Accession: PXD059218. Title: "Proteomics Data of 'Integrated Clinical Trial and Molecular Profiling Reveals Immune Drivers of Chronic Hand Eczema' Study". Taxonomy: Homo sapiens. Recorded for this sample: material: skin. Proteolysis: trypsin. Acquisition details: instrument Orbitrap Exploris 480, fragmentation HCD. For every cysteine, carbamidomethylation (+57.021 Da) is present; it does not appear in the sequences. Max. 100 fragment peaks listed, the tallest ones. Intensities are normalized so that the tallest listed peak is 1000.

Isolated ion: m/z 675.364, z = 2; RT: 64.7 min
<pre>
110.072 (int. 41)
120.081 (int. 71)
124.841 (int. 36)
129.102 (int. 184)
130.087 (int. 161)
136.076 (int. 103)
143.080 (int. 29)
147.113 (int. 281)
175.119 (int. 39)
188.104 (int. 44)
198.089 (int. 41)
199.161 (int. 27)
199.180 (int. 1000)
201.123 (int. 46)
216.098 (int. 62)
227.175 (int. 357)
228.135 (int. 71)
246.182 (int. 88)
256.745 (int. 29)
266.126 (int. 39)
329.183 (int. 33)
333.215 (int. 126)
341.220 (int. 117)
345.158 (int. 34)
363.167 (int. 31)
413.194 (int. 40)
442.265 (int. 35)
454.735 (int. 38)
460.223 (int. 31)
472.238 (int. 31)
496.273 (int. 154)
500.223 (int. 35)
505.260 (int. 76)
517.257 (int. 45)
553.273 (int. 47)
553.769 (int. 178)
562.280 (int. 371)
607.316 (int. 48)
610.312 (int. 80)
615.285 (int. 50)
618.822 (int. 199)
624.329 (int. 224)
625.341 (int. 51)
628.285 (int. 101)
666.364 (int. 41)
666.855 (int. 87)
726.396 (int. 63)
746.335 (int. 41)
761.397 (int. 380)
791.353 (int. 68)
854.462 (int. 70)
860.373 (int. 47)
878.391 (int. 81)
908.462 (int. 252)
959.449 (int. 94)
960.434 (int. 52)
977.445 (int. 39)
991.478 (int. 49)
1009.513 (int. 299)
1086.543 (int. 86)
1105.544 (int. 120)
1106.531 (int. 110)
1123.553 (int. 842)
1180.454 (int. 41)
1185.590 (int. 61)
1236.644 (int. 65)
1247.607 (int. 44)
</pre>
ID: IINTFHQYSVK (0.99)
PTMs: none
Calculated monoisotopic mass: 1348.7139 Da
Explained intensity: 87%
Source protein: Protein S100-A9 (S100A9, P06702)
Organism: Homo sapiens
Precursor neutral mass: 1348.713 Da
Stretches of unproven order: none
Identified fragments:
a2 199.180
y9 1123.553
y6 761.397
y9++ 562.280
b2 227.175
y8 1009.513
y1 147.113
y7 908.462
y5 624.329
y10++ 618.822
y1-H2O 129.102
y9-NH3++ 553.769
y1-NH3 130.087
y4 496.273
y3 333.215
y9-H2O 1105.544
b3 341.220
y9-NH3 1106.531
imm(Y) 136.076
y2 246.182
precursor-NH3++ 666.855
b9-H2O 1086.543
y10-NH3++ 610.312
y8++ 505.260
int. IN 228.135
imm(F) 120.081
b7 854.462
y10 1236.644
b6 726.396
int. NT 216.098
b10-H2O 1185.590
y5-NH3 607.316
y9-H2O++ 553.273
int. NT-CO 188.104
precursor-H2O++ 666.364
int. NT-H2O 198.089
imm(H) 110.072
int. FHQ 413.194
int. HQ 266.126
y7++ 454.735
int. NTFH 500.223
b4 442.265
int. NTF-H2O 345.158
int. INT 329.183
int. NTF 363.167